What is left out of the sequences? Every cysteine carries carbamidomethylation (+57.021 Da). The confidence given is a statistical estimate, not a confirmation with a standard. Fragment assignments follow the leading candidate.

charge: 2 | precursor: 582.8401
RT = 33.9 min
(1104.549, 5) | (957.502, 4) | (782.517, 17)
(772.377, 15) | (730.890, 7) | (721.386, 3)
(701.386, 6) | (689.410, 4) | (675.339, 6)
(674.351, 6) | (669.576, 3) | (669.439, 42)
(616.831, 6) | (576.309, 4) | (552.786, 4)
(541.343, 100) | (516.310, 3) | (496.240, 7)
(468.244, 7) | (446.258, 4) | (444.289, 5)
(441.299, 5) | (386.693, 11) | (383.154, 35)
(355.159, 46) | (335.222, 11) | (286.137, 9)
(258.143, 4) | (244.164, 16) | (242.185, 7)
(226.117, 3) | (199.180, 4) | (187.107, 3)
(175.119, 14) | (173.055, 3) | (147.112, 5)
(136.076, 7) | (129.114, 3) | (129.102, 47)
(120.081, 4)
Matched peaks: 175.119 [y1], 444.289 [y4], 541.343 [y5], 669.439 [y6], 335.222 [y6++], 782.517 [y7], 441.299 [y8++], 383.154 [b4], 496.240 [b5], 721.386 [b7], 355.159 [a4], 468.244 [a5], 173.055 [int GD], 242.185 [int IK], 129.114 [imm R]
Interpretation: (pyro)-QGDVIKPGVIR - 0.99
PTMs: cyclisation to pyroglutamate on the N-terminus; Formula: C52H89N15O15; Monoisotopic mass: 1163.6663 Da; Precursor mass error: -0.5 ppm; Explained intensity: 62%; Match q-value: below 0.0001; Source protein: DNaJ domain (Prokaryotic heat shock protein) (dnj-19, O16303); Location: 327-337; Taxon: Caenorhabditis elegans; Neutral mass: 1163.666 Da

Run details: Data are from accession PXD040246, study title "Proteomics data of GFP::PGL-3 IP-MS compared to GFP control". The origin of the sample is Caenorhabditis elegans. Experimental condition: material: embryos; treatment: heat stress (26 °C); extract: GFP-Trap immunoprecipitation. Protease for the digest: trypsin. MS2 spectra: HCD, acquired on Orbitrap Exploris 480.